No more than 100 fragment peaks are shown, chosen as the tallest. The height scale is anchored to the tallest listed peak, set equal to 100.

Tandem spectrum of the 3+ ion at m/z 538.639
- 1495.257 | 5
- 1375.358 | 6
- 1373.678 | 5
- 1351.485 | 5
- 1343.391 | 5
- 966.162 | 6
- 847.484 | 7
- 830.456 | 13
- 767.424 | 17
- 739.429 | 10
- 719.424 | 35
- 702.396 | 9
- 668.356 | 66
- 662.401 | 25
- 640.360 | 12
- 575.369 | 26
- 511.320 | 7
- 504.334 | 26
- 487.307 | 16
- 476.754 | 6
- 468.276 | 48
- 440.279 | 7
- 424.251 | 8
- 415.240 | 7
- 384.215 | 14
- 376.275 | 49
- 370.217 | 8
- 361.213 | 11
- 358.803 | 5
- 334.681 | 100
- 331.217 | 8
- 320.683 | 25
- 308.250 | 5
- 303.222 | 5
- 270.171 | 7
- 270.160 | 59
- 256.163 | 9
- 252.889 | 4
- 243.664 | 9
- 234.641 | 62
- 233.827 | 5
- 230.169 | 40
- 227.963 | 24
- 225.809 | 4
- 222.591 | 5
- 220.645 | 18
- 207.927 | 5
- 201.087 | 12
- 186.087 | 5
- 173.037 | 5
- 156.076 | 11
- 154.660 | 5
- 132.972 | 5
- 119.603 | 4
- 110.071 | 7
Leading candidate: [+229.1629]-THAEVQGSAQK[+229.1629] (confidence 0.99)
Molecular formula: C63[13C]8H118N18[15N]2O22; Monoisotopic mass: 1612.8939 Da; Intensity explained: 77%; Source protein: Molybdenum cofactor synthesis protein cinnamon (cin, P39205); Precursor neutral mass: 1612.895 Da
Fragment ions:
376.275 → y1
504.334 → y2
575.369 → y3
662.401 → y4
719.424 → y5
847.484 → y6
331.217 → b1
468.276 → b2
234.641 → b2++
270.160 → b3++
668.356 → b4
334.681 → b4++
767.424 → b5
384.215 → b5++
476.754 → b7++
487.307 → y2-NH3
702.396 → y5-NH3
830.456 → y6-NH3
415.240 → y6-H2O++
303.222 → a1
440.279 → a2
511.320 → a3
640.360 → a4
739.429 → a5
186.087 → int QG
201.087 → int AE
110.071 → H immonium
230.169 → tag ion

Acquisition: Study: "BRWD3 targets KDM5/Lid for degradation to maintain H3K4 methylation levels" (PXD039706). Material from Drosophila melanogaster was analysed. Conditions of this sample: material: embryos; time: 18-24 h after egg laying; extract: anti-HA immunoprecipitation; mixed conditions: BRWD3-HA IP and Oregon-R control IP, 3 replicates each. The proteins underwent trypsin digestion. Fragmentation: HCD; instrument: Orbitrap Fusion.